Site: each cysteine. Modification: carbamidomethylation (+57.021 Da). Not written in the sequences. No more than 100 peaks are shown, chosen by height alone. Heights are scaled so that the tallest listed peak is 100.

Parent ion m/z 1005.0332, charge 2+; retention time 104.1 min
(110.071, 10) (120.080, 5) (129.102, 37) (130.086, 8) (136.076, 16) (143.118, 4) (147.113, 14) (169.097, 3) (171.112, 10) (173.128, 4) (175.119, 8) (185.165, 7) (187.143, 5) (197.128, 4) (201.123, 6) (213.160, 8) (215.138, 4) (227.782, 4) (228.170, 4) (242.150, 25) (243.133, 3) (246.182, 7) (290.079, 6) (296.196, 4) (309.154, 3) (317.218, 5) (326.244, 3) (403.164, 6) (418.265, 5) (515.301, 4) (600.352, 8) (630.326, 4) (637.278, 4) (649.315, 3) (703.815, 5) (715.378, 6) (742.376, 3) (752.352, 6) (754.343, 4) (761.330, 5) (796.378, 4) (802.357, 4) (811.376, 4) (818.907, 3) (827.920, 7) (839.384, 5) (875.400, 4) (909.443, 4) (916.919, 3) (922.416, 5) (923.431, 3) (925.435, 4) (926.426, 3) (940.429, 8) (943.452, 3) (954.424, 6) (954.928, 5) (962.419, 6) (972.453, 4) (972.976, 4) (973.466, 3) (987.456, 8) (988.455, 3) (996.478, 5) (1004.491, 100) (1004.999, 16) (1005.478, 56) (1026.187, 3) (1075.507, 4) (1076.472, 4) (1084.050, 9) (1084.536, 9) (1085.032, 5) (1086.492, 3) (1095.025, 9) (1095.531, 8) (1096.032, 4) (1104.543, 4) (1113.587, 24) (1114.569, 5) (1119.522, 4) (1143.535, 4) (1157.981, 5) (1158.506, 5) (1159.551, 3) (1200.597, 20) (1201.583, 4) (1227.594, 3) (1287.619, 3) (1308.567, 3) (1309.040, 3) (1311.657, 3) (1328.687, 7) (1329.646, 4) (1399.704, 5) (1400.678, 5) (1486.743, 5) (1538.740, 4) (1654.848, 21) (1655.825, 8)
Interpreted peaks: {"143.118": "a2", "171.112": "b2", "175.119": "y1", "242.150": "b3", "600.352": "y6", "715.378": "y7", "818.907": "y17-H2O²⁺", "827.920": "y17²⁺", "1113.587": "y11", "1200.597": "y12", "1311.657": "y13-NH3", "1328.687": "y13", "1399.704": "y14", "1486.743": "y15", "1654.848": "y17"}
Top hit: GLALPASAQSPSTLDSALGPR (firm)
Backbone bonds with an ion: 11 of 20 | Organism: Mus musculus

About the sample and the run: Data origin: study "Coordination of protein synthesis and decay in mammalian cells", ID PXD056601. The sample was sourced from Mus musculus. Proteolysis: trypsin. Instrument used: Orbitrap Exploris 480. Fragmentation used: HCD.